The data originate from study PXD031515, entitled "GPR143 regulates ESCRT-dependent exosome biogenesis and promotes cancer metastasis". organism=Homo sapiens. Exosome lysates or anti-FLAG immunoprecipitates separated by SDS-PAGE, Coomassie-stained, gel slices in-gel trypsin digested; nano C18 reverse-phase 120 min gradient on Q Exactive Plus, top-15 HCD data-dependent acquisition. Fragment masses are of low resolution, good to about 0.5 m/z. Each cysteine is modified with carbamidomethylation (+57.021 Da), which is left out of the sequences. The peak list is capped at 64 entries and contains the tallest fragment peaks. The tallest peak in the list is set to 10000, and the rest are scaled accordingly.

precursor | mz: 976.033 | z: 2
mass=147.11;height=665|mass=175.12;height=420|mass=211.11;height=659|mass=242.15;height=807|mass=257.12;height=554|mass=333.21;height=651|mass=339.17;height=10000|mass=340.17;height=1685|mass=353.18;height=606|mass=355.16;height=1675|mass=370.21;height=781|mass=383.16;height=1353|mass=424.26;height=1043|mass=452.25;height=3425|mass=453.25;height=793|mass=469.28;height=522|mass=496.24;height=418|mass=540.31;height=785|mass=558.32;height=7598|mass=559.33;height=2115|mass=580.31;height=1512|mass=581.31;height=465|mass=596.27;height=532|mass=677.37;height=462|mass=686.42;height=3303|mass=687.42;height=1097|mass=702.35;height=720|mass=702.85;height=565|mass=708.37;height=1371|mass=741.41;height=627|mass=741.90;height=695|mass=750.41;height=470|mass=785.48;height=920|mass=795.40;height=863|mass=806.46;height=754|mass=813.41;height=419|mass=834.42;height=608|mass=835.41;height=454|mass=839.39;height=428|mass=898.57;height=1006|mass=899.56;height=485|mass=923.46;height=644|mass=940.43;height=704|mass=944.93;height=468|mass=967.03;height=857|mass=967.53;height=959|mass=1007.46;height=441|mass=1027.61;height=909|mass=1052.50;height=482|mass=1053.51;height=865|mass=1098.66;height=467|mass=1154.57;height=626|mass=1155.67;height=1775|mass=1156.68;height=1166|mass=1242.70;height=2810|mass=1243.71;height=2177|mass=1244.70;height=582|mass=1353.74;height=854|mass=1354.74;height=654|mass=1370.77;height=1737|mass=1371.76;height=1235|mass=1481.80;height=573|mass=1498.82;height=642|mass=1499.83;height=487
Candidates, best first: not identified
Observed mass: 1950.051 Da